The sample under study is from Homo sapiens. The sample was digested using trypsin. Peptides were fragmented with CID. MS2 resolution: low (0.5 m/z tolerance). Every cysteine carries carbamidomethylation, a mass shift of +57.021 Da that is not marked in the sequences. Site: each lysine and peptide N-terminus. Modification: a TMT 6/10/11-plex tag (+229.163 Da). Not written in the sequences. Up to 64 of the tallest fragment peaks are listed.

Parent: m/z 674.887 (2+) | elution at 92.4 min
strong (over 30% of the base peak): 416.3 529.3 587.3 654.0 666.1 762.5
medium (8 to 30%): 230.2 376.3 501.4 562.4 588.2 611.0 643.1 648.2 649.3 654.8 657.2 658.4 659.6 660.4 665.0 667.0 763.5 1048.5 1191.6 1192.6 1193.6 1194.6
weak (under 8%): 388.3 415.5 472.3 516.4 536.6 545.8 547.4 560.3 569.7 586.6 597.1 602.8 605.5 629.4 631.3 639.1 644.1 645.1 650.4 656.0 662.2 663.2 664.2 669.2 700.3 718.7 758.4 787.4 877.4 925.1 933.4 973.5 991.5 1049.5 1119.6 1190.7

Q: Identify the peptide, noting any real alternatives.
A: AGNDISWK (prob. 99%)

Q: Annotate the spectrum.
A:
* 376.3 = y1
* 472.3 = b3
* 562.4 = y2
* 587.3 = b4
* 588.2 = b4 isotope
* 631.3 = y3-H2O
* 649.3 = y3
* 650.4 = y3 isotope
* 666.1 = parent-H2O(2+)
* 700.3 = b5
* 762.5 = y4
* 763.5 = y4 isotope
* 787.4 = b6
* 877.4 = y5
* 991.5 = y6
* 1048.5 = y7
* 1049.5 = y7 isotope

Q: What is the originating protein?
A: Sialic acid-binding Ig-like lectin 7 (SIGLEC7, Q9Y286), residues 68 to 75.